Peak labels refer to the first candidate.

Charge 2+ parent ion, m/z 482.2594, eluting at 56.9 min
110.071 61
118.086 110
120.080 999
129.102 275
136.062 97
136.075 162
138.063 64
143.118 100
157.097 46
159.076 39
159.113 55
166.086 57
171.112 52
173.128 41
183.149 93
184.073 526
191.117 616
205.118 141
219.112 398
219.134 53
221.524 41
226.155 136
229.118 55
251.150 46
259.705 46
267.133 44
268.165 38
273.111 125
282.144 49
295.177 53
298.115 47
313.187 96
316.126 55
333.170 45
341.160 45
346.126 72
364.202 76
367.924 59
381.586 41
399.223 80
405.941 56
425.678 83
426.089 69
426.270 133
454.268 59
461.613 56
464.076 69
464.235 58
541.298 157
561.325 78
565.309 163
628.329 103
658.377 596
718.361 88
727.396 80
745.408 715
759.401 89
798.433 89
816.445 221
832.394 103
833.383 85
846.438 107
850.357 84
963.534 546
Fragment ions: [(118.09, "y(1) +V"), (205.12, "y(2) +S"), (561.33, "y(5) +KID"), (658.38, "y(6) +P"), (745.41, "y(7) +S"), (816.45, "y(8) +A"), (219.11, "b(2) +FA"), (759.40, "b(7)"), (846.44, "b(8) +S"), (727.40, "y(7)-H2O"), (364.20, "y(7)-H2O^2+"), (798.43, "y(8)-H2O"), (191.12, "a(2)"), (159.08, "int(AS)"), (226.16, "int(PK)"), (229.12, "int(ID)"), (295.18, "int(SPK-H2O)"), (313.19, "int(SPK)"), (426.27, "int(SPKI)"), (454.27, "int(PKID)"), (541.30, "int(PKIDS)"), (120.08, "imm(F)")]
Suggested sequence: FASPKIDSV (99%)
Calculated mass: 962.5073 Da
Explained intensity: 55%
Backbone bonds with an ion: 6 of 8
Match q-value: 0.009
Protein match: Nuclear pore complex protein Nup153 (NUP153, P49790)
Species: Homo sapiens
Order not fixed by the main ion series: K5-D7

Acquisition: Sample organism: Homo sapiens. Recorded for this sample: strain: CAMA-1; material: cell line; health: breast adenocarcinoma (HR+); treatment: abemaciclib. Digestion: none; peptides measured without protease treatment. Instrument = LTQ FT.